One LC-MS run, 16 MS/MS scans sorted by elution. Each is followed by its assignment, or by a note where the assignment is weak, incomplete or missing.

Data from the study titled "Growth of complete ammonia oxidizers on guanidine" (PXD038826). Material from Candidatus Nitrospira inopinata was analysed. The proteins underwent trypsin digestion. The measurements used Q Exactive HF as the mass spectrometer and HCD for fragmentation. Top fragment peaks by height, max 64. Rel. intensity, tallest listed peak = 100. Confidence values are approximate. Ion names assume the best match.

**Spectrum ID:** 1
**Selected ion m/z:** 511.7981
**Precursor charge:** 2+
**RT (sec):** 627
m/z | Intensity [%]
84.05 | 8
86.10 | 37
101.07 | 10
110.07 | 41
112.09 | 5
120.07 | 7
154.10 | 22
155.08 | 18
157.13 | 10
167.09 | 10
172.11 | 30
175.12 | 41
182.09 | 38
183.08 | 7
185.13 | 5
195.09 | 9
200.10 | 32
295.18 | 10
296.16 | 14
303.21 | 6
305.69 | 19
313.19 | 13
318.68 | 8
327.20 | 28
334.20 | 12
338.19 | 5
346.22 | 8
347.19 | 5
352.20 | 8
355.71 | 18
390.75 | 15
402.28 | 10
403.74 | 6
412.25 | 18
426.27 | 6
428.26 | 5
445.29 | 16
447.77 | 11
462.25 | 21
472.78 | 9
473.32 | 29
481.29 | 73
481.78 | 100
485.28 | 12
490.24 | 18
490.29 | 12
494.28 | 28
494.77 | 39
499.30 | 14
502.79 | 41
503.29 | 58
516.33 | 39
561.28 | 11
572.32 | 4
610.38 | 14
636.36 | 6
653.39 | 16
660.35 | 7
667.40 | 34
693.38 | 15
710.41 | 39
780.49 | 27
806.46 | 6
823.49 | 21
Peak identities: y1 = 175.12, y2 = 346.22, y3 = 445.29, y4 = 516.33, y5 = 653.39, y5++ = 327.20, y6 = 710.41, y6++ = 355.71, y7 = 823.49, y7++ = 412.25, y8++ = 447.77, b2 = 200.10, b3 = 313.19, y3-NH3 = 428.26, y4-NH3 = 499.30, y5-NH3 = 636.36, y5-NH3++ = 318.68, y6-NH3 = 693.38, y6-NH3++ = 347.19, y7-NH3 = 806.46, y7-NH3++ = 403.74, b2-H2O = 182.09, b2-NH3 = 183.08, b3-H2O = 295.18, b3-NH3 = 296.16, b4-H2O = 352.20, b5-NH3 = 490.24, b6-NH3 = 561.28, b7-NH3 = 660.35, a1 = 101.07, a2 = 172.11, prec-H2O++ = 502.79, prec-NH3++ = 503.29, int(AL-CO) = 157.13, int(GH-CO) = 167.09, int(AL) = 185.13, int(GH) = 195.09, immonium Q-NH3 = 84.05, immonium L/I = 86.10, immonium H = 110.07, immonium R-NH3 = 112.09
Call: QALGHAVK(carb)R
Estimated confidence: fairly confident, 90%

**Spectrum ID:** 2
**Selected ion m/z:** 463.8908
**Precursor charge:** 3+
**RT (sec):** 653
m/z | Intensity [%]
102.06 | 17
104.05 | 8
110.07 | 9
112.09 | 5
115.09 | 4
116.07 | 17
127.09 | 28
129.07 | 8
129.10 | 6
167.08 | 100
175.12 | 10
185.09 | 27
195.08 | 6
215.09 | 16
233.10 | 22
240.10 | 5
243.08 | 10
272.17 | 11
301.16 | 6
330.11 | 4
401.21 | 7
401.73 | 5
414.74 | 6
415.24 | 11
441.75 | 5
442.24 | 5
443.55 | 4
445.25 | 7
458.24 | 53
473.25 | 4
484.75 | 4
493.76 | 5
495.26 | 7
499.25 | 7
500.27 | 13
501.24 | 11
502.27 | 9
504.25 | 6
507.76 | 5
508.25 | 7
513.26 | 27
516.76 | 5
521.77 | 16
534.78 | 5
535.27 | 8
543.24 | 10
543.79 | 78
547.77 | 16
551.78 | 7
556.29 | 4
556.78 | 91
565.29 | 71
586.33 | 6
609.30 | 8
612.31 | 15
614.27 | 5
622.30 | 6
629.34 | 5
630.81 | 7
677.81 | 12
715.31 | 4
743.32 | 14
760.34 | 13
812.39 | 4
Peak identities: y1 = 116.07, y2 = 272.17, y3 = 401.21, y4 = 458.24, y5 = 629.34, y9++ = 521.77, y10++ = 565.29, y11++ = 630.81, y5-NH3 = 612.31, y7-NH3 = 812.39, y8-NH3++ = 484.75, y9-NH3++ = 513.26, y10-H2O++ = 556.29, y10-NH3++ = 556.78, y11-NH3++ = 622.30, b2-H2O = 243.08, b3-H2O = 330.11, b5-H2O = 543.24, b6-H2O = 614.27, b7-H2O = 743.32, a1 = 102.06, a2 = 233.10, int(SGR) = 301.16, immonium M = 104.05, immonium R-NH3 = 112.09
Call: EMSGRAEK(carb)GERP
Estimated confidence: fairly confident, 90%

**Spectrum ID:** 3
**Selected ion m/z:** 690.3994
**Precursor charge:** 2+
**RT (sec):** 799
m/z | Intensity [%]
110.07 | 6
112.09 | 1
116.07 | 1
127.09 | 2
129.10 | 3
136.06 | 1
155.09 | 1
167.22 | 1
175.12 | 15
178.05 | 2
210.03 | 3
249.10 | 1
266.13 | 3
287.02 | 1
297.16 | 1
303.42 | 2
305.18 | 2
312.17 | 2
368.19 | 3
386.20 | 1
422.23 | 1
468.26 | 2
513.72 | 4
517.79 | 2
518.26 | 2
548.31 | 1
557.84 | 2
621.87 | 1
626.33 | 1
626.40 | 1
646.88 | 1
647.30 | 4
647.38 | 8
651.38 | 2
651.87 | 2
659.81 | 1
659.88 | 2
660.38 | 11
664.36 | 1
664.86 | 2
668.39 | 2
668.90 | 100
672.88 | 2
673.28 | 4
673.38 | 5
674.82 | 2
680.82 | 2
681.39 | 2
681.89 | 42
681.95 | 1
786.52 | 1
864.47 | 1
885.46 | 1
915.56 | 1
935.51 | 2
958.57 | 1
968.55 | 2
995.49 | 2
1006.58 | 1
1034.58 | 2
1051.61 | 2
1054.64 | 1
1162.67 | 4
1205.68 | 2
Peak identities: y1 = 175.12, y8 = 958.57, y9++ = 557.84, y10++ = 621.87, b2 = 266.13, b3 = 422.23, b5 = 664.36, b7 = 864.47, b8 = 935.51, b8++ = 468.26, b9 = 1034.58, b9++ = 517.79, b10 = 1205.68, b2-NH3 = 249.10, a9 = 1006.58, prec-H2O++ = 681.39, prec-NH3++ = 681.89, immonium H = 110.07, immonium R-NH3 = 112.09
Call: HQRELTVAVK(carb)R
Estimated confidence: fairly confident, 90%

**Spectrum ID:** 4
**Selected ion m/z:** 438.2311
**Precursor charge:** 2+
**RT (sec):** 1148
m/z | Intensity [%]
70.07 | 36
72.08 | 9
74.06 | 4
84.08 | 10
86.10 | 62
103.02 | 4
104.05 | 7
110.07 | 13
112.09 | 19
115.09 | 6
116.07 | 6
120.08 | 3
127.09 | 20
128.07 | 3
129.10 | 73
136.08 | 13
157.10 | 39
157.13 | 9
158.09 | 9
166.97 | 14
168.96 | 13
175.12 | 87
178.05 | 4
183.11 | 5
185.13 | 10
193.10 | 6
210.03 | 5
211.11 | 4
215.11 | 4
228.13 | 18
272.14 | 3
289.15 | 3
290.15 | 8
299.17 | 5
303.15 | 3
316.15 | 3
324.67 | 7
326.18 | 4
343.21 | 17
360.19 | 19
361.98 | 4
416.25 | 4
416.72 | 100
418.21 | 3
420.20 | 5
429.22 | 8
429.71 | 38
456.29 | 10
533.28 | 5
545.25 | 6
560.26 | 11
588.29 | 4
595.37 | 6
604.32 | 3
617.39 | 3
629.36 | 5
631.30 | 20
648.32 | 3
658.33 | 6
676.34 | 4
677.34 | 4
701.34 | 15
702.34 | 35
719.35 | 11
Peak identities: y1 = 175.12, y2 = 290.15, y4++ = 289.15, y5 = 648.32, y5++ = 324.67, y6++ = 360.19, b1 = 157.10, b2 = 228.13, b3 = 299.17, b6 = 701.34, y1-NH3 = 158.09, y2-H2O = 272.14, y4-NH3 = 560.26, y5-NH3 = 631.30, y5-NH3++ = 316.15, y6-NH3 = 702.34, a1 = 129.10, prec-NH3++ = 429.71, immonium L/I = 86.10, immonium M = 104.05, immonium R-NH3 = 112.09
Call: (carb)-IAAMRDR
Estimated confidence: fairly confident, 90%

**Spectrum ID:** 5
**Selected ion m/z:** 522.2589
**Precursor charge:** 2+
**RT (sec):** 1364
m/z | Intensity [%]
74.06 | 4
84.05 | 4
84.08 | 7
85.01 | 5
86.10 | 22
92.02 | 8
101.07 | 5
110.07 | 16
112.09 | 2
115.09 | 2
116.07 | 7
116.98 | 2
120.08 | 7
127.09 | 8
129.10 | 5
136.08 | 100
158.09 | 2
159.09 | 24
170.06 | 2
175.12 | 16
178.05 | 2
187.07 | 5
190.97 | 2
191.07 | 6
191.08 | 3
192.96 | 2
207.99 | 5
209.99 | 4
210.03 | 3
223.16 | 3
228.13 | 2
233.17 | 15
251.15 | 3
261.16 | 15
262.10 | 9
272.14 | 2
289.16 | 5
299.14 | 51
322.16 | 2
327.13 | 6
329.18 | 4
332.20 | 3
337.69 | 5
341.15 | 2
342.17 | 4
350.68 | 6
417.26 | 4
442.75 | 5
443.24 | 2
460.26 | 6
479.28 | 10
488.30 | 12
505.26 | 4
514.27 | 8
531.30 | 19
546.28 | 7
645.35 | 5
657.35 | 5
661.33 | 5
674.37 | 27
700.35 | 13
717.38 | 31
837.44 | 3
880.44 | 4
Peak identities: y1 = 175.12, y2 = 289.16, y3 = 460.26, y4 = 531.30, y5 = 717.38, y6 = 880.44, b2 = 327.13, y1-NH3 = 158.09, y2-NH3 = 272.14, y3-NH3 = 443.24, y4-NH3 = 514.27, y5-NH3 = 700.35, y5-NH3++ = 350.68, a2 = 299.14, immonium R-NH3 = 112.09, immonium Y = 136.08, immonium W = 159.09
Call: YYWAK(carb)NR
Estimated confidence: fairly confident, 90%

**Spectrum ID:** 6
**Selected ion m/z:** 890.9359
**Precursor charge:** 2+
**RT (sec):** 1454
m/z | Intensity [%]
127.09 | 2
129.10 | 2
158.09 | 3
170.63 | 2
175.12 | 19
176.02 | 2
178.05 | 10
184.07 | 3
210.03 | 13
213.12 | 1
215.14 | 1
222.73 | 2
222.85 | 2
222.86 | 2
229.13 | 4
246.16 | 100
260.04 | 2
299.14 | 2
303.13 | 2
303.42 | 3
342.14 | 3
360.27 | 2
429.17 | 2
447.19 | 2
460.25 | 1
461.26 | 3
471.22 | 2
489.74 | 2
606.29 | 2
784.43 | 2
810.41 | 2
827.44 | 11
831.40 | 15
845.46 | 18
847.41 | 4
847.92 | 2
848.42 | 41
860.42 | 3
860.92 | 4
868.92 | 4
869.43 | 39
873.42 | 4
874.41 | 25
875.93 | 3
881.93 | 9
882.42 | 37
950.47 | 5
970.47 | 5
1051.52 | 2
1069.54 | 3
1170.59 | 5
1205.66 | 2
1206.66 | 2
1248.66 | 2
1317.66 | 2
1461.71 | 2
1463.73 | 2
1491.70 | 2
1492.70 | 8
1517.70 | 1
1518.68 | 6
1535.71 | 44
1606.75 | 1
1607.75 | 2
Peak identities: y1 = 175.12, y2 = 246.16, y6 = 606.29, y8 = 831.40, b3 = 303.13, b5 = 447.19, b9 = 950.47, b15 = 1535.71, b16 = 1606.75, y1-NH3 = 158.09, y2-NH3 = 229.13, y9-NH3 = 970.47, y10-NH3 = 1069.54, y11-NH3 = 1170.59, y12-NH3 = 1317.66, y14-NH3 = 1461.71, b2-H2O = 184.07, b4-H2O = 342.14, b5-H2O = 429.17, b15-H2O = 1517.70, b15-NH3 = 1518.68, prec-H2O++ = 881.93, prec-NH3++ = 882.42, int(PQASS) = 471.22, b16 isotope = 1607.75
Call: (carb)-SATGSFTVRPQASSDAR
Estimated confidence: tentative, 40%

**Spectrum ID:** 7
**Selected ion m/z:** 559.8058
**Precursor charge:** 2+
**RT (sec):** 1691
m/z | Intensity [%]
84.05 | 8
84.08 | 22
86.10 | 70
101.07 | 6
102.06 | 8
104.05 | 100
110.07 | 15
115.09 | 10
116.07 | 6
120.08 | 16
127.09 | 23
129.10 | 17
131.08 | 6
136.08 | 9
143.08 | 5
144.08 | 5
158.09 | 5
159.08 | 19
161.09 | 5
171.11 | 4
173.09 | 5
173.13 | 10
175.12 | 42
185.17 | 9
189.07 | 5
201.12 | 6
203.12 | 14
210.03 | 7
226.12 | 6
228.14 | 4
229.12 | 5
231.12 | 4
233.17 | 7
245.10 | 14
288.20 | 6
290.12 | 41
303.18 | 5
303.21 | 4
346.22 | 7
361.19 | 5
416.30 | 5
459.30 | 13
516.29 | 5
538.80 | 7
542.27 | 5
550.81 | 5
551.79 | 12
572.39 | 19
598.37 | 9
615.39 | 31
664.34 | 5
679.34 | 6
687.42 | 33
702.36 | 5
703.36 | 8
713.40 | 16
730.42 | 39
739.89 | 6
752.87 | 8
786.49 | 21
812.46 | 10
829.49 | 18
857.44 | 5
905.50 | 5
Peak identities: y1 = 175.12, y2 = 346.22, y3 = 459.30, y5 = 615.39, y6 = 730.42, y7 = 829.49, b2 = 159.08, b3 = 290.12, y1-NH3 = 158.09, y5-NH3 = 598.37, y6-NH3 = 713.40, y7-NH3 = 812.46, a2 = 131.08, int(GM) = 189.07, int(MV-CO) = 203.12, int(MV) = 231.12, immonium L/I = 86.10, immonium M = 104.05
Call: TGMVDGVLK(carb)R
Estimated confidence: leaning, 80%

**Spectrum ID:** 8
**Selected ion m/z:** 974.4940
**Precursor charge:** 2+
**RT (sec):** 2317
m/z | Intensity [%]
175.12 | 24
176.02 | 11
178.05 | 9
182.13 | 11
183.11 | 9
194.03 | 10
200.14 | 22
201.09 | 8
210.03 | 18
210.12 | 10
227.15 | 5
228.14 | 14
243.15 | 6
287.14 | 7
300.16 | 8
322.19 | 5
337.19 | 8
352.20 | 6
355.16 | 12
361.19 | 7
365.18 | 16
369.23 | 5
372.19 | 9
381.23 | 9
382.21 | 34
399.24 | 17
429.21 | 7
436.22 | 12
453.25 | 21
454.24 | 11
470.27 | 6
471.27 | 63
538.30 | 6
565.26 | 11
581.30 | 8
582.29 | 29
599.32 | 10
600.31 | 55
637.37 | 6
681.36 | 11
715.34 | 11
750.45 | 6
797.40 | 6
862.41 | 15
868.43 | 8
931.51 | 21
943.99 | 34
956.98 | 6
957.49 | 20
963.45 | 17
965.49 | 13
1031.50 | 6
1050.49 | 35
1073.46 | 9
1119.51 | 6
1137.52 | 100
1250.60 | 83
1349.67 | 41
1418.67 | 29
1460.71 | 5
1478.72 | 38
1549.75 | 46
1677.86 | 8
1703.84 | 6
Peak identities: y1 = 175.12, y4 = 471.27, y5 = 600.31, y6 = 715.34, y7 = 862.41, y8 = 963.45, y9 = 1050.49, y10 = 1137.52, y11 = 1250.60, y12 = 1349.67, y13 = 1478.72, y14 = 1549.75, b2 = 228.14, b3 = 399.24, b4 = 470.27, b5 = 599.32, y10-H2O = 1119.51, y15-NH3 = 1703.84, b2-H2O = 210.12, b3-H2O = 381.23, b3-NH3 = 382.21, b4-NH3 = 453.25, b5-H2O = 581.30, b5-NH3 = 582.29, b6-NH3 = 681.36, a2 = 200.14, prec-H2O++ = 965.49, int(AE) = 201.09, int(K(carb)A) = 243.15, int(AEV) = 300.16, int(K(carb)AE) = 372.19
Call: QVK(carb)AEVISSTFDEPAQR
Estimated confidence: fairly confident, 90%

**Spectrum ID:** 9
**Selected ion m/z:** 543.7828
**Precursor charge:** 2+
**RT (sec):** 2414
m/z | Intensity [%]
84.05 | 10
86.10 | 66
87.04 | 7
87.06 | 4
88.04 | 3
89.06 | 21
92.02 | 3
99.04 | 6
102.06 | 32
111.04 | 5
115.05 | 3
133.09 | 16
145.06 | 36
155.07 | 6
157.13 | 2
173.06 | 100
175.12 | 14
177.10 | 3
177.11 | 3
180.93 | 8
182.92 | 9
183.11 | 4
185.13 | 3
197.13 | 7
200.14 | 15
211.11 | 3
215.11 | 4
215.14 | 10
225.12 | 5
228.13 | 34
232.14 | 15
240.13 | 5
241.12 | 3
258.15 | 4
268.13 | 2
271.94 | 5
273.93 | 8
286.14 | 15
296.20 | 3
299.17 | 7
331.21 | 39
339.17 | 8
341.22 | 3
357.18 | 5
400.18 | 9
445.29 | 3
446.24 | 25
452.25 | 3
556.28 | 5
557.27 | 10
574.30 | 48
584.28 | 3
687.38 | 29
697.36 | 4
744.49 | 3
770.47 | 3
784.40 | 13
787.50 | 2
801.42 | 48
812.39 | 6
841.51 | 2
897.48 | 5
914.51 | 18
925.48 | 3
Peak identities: y1 = 175.12, y2 = 232.14, y3 = 331.21, y4 = 446.24, y5 = 574.30, y6 = 687.38, y7 = 801.42, y8 = 914.51, b1 = 173.06, b2 = 286.14, b3 = 400.18, y2-NH3 = 215.11, y5-H2O = 556.28, y5-NH3 = 557.27, y7-NH3 = 784.40, y8-NH3 = 897.48, b2-H2O = 268.13, a1 = 145.06, a2 = 258.15, int(IN-CO) = 200.14, int(IN) = 228.13, int(INI) = 341.22, int(IQD) = 357.18, immonium E-H2O = 84.05, immonium L/I = 86.10, immonium N = 87.06, immonium D = 88.04, immonium E = 102.06
Call: (carb)-EINIQDVGR
Estimated confidence: fairly confident, 90%

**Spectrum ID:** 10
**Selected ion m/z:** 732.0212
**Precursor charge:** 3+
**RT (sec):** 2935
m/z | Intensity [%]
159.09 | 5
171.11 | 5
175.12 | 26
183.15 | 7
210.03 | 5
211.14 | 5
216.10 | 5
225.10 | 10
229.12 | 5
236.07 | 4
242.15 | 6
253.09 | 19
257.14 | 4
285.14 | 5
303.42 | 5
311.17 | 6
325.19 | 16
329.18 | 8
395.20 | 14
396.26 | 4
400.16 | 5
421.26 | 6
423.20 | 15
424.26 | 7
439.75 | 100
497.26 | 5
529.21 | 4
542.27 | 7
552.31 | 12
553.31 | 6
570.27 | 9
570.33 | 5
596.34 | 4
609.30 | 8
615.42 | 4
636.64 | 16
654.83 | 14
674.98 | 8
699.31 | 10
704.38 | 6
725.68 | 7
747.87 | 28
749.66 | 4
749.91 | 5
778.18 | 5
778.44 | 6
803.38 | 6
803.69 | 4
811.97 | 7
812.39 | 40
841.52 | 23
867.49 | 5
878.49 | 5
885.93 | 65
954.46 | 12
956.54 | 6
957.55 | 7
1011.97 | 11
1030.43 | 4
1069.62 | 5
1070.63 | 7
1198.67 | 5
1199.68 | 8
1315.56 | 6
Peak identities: y1 = 175.12, y5 = 609.30, y7 = 878.49, y7++ = 439.75, y8++ = 497.26, y11++ = 654.83, y12++ = 747.87, y13++ = 812.39, y14++ = 885.93, y15++ = 954.46, y15+++ = 636.64, y16++ = 1011.97, y16+++ = 674.98, b2 = 171.11, b4 = 423.20, b5 = 570.27, b6 = 699.31, b11 = 1315.56, a4 = 395.20, a5 = 542.27, prec-H2O+++ = 725.68, int(DH-CO) = 225.10, int(VE) = 229.12, int(DH) = 253.09, int(HF-CO) = 257.14, int(HF) = 285.14, int(DHF) = 400.16, int(DHFE) = 529.21, immonium W = 159.09
Call: AVDHFEWSVEDIRSFAER with an M+1 precursor
Estimated confidence: confident, 99%

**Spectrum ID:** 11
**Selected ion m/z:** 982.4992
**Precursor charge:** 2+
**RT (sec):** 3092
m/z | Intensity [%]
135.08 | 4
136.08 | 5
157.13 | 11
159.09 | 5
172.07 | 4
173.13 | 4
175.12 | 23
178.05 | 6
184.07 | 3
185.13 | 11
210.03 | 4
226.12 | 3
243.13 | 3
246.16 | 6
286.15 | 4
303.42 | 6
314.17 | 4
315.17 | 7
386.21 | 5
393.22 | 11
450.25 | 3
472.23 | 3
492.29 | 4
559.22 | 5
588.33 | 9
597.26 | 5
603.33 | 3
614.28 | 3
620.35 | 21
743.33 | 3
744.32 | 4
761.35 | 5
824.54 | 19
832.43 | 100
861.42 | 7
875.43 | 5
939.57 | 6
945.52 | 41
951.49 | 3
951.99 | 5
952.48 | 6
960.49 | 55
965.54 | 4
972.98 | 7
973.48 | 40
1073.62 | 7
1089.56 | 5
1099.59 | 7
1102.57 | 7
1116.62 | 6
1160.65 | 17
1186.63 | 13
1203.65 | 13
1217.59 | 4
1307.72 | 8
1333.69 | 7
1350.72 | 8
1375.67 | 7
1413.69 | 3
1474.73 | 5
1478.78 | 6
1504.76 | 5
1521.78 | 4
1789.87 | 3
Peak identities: y1 = 175.12, y2 = 246.16, y3 = 393.22, y4 = 492.29, y5 = 620.35, y7 = 832.43, y8 = 945.52, y9 = 1116.62, y10 = 1203.65, y11 = 1350.72, y13 = 1521.78, b2 = 185.13, b3 = 314.17, b6 = 614.28, b7 = 761.35, b16 = 1789.87, y5-NH3 = 603.33, y9-NH3 = 1099.59, y10-NH3 = 1186.63, y11-NH3 = 1333.69, y13-NH3 = 1504.76, b6-NH3 = 597.26, b7-H2O = 743.33, b7-NH3 = 744.32, a2 = 157.13, int(GN) = 172.07, int(LE) = 243.13
Call: ALEEGNFSK(carb)LPDQVFAR
Estimated confidence: fairly confident, 90%

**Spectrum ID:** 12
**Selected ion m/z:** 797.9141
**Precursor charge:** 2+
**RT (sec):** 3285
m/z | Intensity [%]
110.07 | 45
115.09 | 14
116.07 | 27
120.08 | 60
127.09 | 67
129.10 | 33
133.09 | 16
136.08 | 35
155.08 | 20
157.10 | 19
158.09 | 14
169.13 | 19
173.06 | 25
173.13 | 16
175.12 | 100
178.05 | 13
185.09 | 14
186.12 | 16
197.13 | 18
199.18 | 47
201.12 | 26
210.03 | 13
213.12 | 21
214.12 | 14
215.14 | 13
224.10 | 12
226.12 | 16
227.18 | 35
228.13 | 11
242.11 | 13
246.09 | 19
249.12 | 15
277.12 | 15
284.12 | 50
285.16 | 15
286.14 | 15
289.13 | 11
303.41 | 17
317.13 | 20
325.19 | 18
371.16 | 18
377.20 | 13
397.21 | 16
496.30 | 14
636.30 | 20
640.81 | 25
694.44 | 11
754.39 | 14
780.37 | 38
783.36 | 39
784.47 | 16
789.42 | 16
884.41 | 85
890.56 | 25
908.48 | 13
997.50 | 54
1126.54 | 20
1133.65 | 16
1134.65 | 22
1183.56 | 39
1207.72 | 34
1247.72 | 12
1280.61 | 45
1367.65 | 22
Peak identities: y1 = 175.12, y3 = 377.20, y5 = 636.30, y6 = 783.36, y7 = 884.41, y8 = 997.50, y9 = 1126.54, y10 = 1183.56, y11 = 1280.61, y11++ = 640.81, y12 = 1367.65, b2 = 227.18, y1-NH3 = 158.09, a2 = 199.18, int(SPG-H2O) = 224.10, int(SPG) = 242.11, int(PGE) = 284.12, int(SPGE) = 371.16, int(PGEI) = 397.21, immonium F = 120.08
Call: LLSPGEITFC(cam)VMAR with an M+1 precursor
Estimated confidence: confident, 99%

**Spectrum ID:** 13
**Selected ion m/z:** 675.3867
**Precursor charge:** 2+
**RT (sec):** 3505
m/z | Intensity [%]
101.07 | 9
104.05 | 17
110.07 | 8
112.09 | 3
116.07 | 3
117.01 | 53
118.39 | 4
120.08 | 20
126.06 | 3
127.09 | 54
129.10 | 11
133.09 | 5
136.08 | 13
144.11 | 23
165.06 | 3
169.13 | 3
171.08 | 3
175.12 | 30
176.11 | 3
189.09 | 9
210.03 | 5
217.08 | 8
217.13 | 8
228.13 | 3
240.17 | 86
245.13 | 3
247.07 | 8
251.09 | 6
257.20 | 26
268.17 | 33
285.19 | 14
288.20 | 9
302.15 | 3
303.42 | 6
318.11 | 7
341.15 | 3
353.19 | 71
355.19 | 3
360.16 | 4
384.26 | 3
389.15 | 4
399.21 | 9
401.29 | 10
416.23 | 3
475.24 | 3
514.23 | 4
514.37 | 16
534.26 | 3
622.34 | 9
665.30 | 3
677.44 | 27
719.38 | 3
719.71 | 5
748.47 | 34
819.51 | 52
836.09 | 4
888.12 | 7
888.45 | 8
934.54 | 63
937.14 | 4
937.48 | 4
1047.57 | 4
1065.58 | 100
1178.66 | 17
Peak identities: y1 = 175.12, y2 = 288.20, y3 = 401.29, y4 = 514.37, y5 = 677.44, y6 = 748.47, y7 = 819.51, y8 = 934.54, y9 = 1065.58, y10 = 1178.66, b2 = 285.19, b3 = 416.23, b8++ = 475.24, y3-NH3 = 384.26, y9-H2O = 1047.57, b2-NH3 = 268.17, b3-NH3 = 399.21, b4-NH3 = 514.23, a1 = 144.11, a2 = 257.20, int(LM) = 245.13, int(MD) = 247.07, int(MDA) = 318.11, int(LMD) = 360.16, int(MDAA) = 389.15, immonium M = 104.05, immonium R-NH3 = 112.09, immonium Y = 136.08
Call: K(carb)LMDAAYLILR
Estimated confidence: fairly confident, 85%

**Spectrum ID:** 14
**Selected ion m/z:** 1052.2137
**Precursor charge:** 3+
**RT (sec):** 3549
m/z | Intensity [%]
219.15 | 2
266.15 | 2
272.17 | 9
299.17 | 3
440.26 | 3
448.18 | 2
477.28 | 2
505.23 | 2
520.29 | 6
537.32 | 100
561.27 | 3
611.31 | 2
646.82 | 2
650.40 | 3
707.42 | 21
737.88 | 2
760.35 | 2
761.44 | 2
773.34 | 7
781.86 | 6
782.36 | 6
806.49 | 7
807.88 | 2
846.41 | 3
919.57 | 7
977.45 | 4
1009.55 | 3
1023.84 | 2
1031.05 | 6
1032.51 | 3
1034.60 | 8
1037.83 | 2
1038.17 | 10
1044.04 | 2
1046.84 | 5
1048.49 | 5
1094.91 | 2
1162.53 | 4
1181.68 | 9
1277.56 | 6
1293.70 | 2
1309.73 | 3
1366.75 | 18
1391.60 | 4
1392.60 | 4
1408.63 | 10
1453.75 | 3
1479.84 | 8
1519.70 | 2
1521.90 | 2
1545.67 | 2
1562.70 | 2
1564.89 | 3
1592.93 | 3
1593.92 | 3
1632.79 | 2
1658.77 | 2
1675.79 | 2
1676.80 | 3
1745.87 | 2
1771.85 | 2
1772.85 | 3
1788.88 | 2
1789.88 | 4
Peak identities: none
Call: no reliable match

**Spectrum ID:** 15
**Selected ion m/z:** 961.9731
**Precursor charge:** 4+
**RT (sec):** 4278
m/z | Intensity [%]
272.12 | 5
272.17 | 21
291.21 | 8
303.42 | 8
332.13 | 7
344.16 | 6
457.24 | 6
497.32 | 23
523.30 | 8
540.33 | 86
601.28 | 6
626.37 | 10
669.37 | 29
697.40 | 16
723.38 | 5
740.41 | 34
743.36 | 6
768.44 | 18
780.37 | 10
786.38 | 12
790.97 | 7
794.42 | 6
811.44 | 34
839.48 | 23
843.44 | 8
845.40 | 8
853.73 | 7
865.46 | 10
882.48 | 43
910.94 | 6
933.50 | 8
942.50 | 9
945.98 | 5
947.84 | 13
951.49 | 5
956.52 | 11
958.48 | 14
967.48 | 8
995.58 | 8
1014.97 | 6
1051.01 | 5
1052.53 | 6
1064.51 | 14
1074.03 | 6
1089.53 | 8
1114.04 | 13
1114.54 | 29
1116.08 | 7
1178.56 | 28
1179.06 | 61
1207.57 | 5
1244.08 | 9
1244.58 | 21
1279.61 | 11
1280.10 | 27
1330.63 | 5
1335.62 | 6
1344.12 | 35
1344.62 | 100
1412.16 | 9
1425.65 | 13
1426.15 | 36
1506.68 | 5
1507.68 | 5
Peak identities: y2 = 272.17, y4 = 540.33, y5 = 669.37, y6 = 740.41, y7 = 811.44, y8 = 882.48, y9 = 995.58, b5 = 601.28, b7 = 845.40, b8 = 958.48, b9 = 1089.53, b14 = 1506.68, b20++ = 1014.97, b21++ = 1064.51, b22++ = 1114.04, b23++ = 1178.56, b24++ = 1244.08, b25++ = 1279.61, b26++ = 1344.12, b27++ = 1425.65, y4-NH3 = 523.30, y6-NH3 = 723.38, y7-NH3 = 794.42, y8-NH3 = 865.46, int(AAE) = 272.12, int(EMA) = 332.13, b22++ isotope = 1114.54, b23++ isotope = 1179.06, b24++ isotope = 1244.58, b25++ isotope = 1280.10, b26++ isotope = 1344.62, b27++ isotope = 1426.15, b14 isotope = 1507.68
Call: TMRPDMILMSGGTDGGAVTHVVEMAEYIAAAEPK(carb)PR
Estimated confidence: fairly confident, 90%

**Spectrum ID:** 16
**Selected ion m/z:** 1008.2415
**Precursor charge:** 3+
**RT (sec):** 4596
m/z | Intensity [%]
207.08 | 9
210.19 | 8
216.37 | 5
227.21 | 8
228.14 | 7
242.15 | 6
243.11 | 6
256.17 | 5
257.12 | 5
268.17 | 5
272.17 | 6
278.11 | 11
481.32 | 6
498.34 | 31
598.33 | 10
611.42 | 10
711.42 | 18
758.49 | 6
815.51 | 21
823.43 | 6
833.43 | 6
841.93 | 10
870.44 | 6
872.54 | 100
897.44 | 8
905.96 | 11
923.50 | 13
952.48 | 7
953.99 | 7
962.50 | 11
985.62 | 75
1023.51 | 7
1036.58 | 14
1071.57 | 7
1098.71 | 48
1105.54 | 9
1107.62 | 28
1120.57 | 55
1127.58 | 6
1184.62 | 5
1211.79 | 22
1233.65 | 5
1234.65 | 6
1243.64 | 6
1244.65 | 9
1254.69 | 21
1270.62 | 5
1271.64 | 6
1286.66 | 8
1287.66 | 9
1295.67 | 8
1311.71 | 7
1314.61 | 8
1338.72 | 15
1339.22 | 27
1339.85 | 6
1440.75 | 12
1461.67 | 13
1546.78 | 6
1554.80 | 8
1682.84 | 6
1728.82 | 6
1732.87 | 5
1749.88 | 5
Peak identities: y4 = 498.34, y5 = 611.42, y6 = 758.49, y7 = 815.51, y8 = 872.54, y9 = 985.62, y10 = 1098.71, y11 = 1211.79, y12 = 1339.85, b3 = 242.15, b6 = 598.33, b7 = 711.42, b9 = 923.50, b10 = 1036.58, b11 = 1107.62, b12 = 1254.69, b13 = 1311.71, b14 = 1440.75, b15 = 1554.80, b16 = 1682.84, b16++ = 841.93, b17++ = 905.96, b18++ = 962.50, y4-NH3 = 481.32, b16-NH3++ = 833.43, b17-NH3++ = 897.44, b18-NH3++ = 953.99, int(LGG) = 228.14, int(NQ) = 243.11, int(QQ) = 257.12
Call: AIGEARIPDLAFGENQQLILGGFLPLLR with an M+1 precursor
Estimated confidence: confident, 99%